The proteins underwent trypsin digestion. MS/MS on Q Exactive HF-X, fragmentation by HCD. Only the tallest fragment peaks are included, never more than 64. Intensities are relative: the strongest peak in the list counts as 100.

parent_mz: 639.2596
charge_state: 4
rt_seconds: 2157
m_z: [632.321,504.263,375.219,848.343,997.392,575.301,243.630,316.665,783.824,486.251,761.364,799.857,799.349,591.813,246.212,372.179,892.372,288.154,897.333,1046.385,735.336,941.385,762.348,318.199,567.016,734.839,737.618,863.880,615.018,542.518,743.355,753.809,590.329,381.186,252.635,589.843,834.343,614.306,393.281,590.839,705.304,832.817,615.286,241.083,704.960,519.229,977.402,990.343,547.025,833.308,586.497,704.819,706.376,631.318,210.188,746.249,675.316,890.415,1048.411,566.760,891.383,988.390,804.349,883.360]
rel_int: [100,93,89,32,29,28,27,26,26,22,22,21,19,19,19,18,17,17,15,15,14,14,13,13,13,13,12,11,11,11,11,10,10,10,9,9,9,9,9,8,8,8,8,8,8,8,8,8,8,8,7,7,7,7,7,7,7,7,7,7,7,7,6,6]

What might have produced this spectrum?
LK[Label:2H(4)]FS[Phospho]DEEDGR[Label:13C(6)]DS[Phospho]DEEGAEGHR[Label:13C(6)]
Chance of being right: 99%

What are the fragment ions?
243.630 is y4-H2O^2, 246.212 is b2, 252.635 is y4^2, 288.154 is y5^2, 316.665 is y6^2, 318.199 is y2, 372.179 is y7-H2O^2, 375.219 is y3, 381.186 is y7^2, 393.281 is b3, 486.251 is y4-H2O, 504.263 is y4, 575.301 is y5, 614.306 is y6-H2O, 632.321 is y6, 704.819 is y13-H3PO4^2, 706.376 is b6-H3PO4, 743.355 is y7-H2O, 753.809 is y13^2, 761.364 is y7, 783.824 is b13-H3PO4^2, 804.349 is b6, 832.817 is b13^2, 848.343 is b14-H3PO4^2, 890.415 is y8, 897.333 is b14^2, 941.385 is b16-H3PO4^2, 1048.411 is b8

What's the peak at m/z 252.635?
Ion: y4^2. m/z: 252.635. Corresponds to the last 4 residues (EGHR), charge 2+.